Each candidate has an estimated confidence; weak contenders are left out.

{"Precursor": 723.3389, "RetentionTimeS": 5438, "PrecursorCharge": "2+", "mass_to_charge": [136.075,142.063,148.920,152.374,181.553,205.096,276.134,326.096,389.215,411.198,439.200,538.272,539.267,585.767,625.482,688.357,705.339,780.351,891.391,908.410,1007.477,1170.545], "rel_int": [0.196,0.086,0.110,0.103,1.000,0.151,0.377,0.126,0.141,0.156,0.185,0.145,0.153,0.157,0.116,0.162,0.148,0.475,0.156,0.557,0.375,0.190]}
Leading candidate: GFAYVQFEDVRD
Certainty: 0.99
PTMs: none
Calculated monoisotopic mass: 1444.6623 Da
Error: +0.7 ppm
Intensity explained: 59%
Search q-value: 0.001
Termini: one end was not made by the enzyme
Fragment assignments: 389.215: y3, 780.351: y6, 908.410: y7, 1007.477: y8, 1170.545: y9, 585.767: y9++, 205.096: b2, 276.134: b3, 439.200: b4, 538.272: b5, 891.391: y7-NH3, 136.075: immonium Y

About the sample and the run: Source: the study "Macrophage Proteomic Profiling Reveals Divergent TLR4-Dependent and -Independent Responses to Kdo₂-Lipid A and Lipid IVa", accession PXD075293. Sample species: Mus musculus. Conditions of this sample: strain: immortalized bone-marrow-derived macrophages (iBMDM); material: cells; genotype: AOAH knockout; treatment: Pam3CSK4 priming then transfected Kdo2-lipid A (double stimulation); time: 6 h priming then 24 h transfection. enzyme=trypsin. These are HCD spectra acquired on LTQ Orbitrap Elite.